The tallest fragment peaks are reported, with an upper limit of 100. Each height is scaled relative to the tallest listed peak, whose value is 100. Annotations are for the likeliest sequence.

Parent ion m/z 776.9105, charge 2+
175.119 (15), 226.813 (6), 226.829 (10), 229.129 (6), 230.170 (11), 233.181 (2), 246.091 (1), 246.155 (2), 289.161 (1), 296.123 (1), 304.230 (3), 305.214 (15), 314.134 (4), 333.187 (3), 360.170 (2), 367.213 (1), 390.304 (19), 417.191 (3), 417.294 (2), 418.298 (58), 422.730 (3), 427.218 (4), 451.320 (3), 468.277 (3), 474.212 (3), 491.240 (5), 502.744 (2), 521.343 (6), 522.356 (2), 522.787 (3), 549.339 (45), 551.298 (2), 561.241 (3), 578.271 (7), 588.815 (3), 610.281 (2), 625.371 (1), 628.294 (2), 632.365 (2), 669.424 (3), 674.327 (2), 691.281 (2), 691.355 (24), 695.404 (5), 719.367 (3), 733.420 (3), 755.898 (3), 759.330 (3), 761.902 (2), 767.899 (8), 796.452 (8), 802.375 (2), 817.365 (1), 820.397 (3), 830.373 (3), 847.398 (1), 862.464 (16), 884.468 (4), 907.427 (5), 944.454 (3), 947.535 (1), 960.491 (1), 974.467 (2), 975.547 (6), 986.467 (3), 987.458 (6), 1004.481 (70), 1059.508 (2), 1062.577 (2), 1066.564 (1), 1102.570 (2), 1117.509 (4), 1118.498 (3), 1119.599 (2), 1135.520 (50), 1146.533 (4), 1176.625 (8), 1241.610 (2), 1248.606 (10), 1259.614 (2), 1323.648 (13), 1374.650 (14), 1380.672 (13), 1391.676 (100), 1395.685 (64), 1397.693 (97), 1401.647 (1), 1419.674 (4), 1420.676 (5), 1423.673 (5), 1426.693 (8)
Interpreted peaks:
175.119,y1
246.155,y2
491.240,y5
578.271,y6
691.355,y7
820.397,y8
907.427,y9
1004.481,y10
502.744,y10(2+)
1135.520,y11
418.298,b1
549.339,b2
733.420,b4
862.464,b5
975.547,b6
1062.577,b7
1119.599,b8
1176.625,b9
229.129,y2-17
360.170,y3-17
417.191,y4-17
474.212,y5-17
561.241,y6-17
674.327,y7-17
986.467,y10-18
987.458,y10-17
1117.509,y11-18
1118.498,y11-17
390.304,a1
521.343,a2
767.899,precursor-18(2+)
246.091,internal-GGM
296.123,internal-PSE-18
314.134,internal-PSE
427.218,internal-PSEL
305.214,whole tag
Plausible peptides: {"(tmtpro)-LMPSELSGGMAR": "99%"}
Modifications: a TMTpro tag on the N-terminus
Molecular formula: C59[13C]7H114N16[15N]2O20S2
Monoisotopic mass: 1551.8074 Da
Bond coverage: 11 of 11
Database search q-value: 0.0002
Order taken from the database: none

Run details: Peptides were generated by digestion with trypsin. MS/MS acquired on Orbitrap Fusion Lumos.